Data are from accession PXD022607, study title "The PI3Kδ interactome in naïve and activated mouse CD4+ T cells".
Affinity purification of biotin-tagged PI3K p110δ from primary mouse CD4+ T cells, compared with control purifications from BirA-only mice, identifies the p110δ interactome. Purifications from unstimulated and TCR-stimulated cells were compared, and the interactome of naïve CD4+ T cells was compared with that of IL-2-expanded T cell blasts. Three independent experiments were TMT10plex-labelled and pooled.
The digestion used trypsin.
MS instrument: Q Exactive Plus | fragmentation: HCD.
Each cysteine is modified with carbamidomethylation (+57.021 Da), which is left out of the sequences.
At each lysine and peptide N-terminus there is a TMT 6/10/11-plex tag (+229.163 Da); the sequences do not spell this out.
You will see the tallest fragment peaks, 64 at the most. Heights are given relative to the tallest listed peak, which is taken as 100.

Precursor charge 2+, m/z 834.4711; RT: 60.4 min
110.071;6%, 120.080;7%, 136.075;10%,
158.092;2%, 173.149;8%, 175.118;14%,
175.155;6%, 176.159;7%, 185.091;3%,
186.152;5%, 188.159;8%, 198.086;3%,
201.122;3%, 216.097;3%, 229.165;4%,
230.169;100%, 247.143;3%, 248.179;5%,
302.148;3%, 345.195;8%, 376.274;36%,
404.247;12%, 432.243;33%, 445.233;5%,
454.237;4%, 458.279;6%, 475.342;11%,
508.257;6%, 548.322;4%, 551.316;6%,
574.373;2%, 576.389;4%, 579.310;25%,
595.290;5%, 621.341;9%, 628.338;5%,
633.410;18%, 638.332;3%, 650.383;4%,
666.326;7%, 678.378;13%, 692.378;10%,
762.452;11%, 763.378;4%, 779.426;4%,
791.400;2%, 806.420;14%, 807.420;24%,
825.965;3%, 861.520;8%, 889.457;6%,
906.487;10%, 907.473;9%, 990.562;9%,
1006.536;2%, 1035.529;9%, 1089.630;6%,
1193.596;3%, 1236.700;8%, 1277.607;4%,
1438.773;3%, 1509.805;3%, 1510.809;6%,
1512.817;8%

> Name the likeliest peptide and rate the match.
W[+15.9949]FVEVEGTVK (strong, 90%)

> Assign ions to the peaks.
imm(F) 120.080
int(TV) 201.122
intact tag 230.169
int(FV) 247.143
y1 376.274
a1 404.247
b1 432.243
y2 475.342
a2 551.316
y3 576.389
b2 579.310
y4 633.410
a3 650.383
b3 678.378
y5 762.452
a4 779.426
b4 807.420
y6 861.520
b5 906.487
y7 990.562
b6 1035.529
y8 1089.630
b8 1193.596
y9 1236.700

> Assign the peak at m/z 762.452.
The ion at m/z 762.452 is y5, corresponding to the last 5 residues (EGTVK), charge 1+.

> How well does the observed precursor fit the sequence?
Error -3.6 ppm vs. calculated m/z 834.4741.